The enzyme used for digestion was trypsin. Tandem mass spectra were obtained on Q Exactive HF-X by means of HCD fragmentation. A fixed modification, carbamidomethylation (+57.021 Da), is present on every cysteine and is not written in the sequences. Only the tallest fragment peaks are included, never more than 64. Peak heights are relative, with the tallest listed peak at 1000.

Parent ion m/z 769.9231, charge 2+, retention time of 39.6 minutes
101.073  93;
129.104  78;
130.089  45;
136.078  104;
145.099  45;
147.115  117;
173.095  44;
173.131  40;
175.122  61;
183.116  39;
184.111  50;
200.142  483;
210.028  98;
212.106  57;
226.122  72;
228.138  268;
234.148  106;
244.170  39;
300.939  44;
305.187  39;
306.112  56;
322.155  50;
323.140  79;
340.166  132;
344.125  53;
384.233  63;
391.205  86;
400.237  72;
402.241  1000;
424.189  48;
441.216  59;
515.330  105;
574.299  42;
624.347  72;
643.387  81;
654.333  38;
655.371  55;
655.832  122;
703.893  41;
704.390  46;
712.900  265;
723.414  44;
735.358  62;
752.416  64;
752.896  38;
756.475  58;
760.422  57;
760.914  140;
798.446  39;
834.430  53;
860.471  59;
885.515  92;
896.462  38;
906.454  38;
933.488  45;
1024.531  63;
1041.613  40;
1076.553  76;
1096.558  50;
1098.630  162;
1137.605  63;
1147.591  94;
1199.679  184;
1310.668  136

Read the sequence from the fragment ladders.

Precursor neutral mass is 1537.832 Da (m/z 769.9231, charge state 2+).

y ions, from the C-terminus, starting at water plus a proton (19.018):
y1 147.115: +128.097 = K
y2 234.148: +87.033 = S
y3 305.187: +71.039 = A
y4 402.241: +97.054 = P
y5 515.330: +113.089 = L/I
y6 643.387: +128.057 = Q
y7 756.475: +113.088 = L/I
y8 885.515: +129.040 = E
y ion 1041.613: +156.098 = a gap that may be R, or G + V (this step gives no order)
y ion 1098.630: +57.017 = G
y ion 1199.679: +101.049 = T
How far from the last y ion to MH+? 339.16 = a stretch of undetermined residues

b series, N-terminal residue first, counted from a proton (1.007):
b2 212.106: +211.099 = a gap that may be N + P (this step gives no order)
b3 340.166: +128.060 = Q
b4 441.216: +101.050 = T
b6 654.333: +213.117 = a gap that may be G + R, or N + V (this step gives no order)
b8 896.462: +242.129 = a gap that may be E + L/I, or K + N (this step gives no order)
b10 1137.605: +241.143 = a gap that may be L/I + Q (this step gives no order)

Together the steps give [211.099 Da]QTG[156.098 Da]ELQLPASK, with each open stretch written as its mass. I and L are not distinguished.

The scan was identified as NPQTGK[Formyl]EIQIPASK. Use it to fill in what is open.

211.099: NP, 211.096 by calculation
156.098: K[Formyl], 156.090 by calculation
Calculated mass 1537.810 Da; observed 1537.832 Da.

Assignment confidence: 90%
Assigned peaks: 101.073 imm Q; 129.104 y1-H2O; 130.089 y1-NH3; 147.115 y1; 184.111 a2; 212.106 b2; 226.122 internal PQ; 234.148 y2; 305.187 y3; 322.155 b3-H2O; 323.140 b3-NH3; 340.166 b3; 384.233 y4-H2O; 402.241 y4; 424.189 b4-NH3; 441.216 b4; 515.330 y5; 643.387 y6; 654.333 b6; 655.371 y12-H2O++; 703.893 y13-H2O++; 704.390 y13-NH3++; 712.900 y13++; 756.475 y7; 760.914 precursor-H2O++; 885.515 y8; 896.462 b8; 1041.613 y9; 1098.630 y10; 1137.605 b10; 1199.679 y11